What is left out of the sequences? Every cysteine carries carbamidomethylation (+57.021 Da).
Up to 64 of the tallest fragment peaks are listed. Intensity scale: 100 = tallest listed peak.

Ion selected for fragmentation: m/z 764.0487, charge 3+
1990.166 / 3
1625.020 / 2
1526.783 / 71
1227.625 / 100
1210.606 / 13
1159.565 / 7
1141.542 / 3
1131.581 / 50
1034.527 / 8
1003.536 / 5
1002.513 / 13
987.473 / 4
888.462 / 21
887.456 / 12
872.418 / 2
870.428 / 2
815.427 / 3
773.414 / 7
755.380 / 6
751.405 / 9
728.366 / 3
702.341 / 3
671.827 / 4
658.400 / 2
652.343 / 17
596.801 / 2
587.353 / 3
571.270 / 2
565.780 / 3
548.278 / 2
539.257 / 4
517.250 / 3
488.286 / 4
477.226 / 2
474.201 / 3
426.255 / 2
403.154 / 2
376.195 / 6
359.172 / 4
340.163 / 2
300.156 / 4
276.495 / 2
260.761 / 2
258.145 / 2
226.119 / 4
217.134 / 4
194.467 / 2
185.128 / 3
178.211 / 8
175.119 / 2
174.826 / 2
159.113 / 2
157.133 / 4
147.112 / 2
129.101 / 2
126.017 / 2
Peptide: VSSNKGEIGDATPFNDAVNVQK
Match confidence: 0.99
Chemical formula: C97H156N28O36
Precursor mass error: +0.2 ppm
Bond coverage: 11 of 21
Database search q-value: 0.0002
Residues whose order the peaks leave open: V1-E7, G9-D10, A11-T12, N19-Q21
Explained peaks: 129.101 -> y1-H2O, 147.112 -> y1, 159.113 -> a2, 258.145 -> y2-NH3, 300.156 -> internal GEI, 359.172 -> internal PFN, 474.201 -> internal PFND, 488.286 -> y4, 571.270 -> b12-H2O 2+, 587.353 -> y5, 652.343 -> y12 2+, 658.400 -> y6, 702.341 -> b7, 773.414 -> y7, 815.427 -> b8, 870.428 -> y8-NH3, 887.456 -> y8, 987.473 -> b10, 1034.527 -> y9, 1131.581 -> y10, 1141.542 -> b12-H2O, 1159.565 -> b12

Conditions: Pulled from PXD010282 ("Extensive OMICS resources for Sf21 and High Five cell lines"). The study covers Spodoptera frugiperda and Trichoplusia ni. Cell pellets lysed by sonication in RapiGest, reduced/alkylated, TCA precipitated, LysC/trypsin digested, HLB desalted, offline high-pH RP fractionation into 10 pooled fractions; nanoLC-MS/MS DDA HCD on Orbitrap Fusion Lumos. The sample: strain: High Five; material: cells; extract: tryptic peptides, high pH reversed-phase prefractionated; method: MaxQuant Andromeda peak list, HCD FTMS. Proteins were proteolysed with trypsin. Note that fragments of known charge are reported as if singly charged.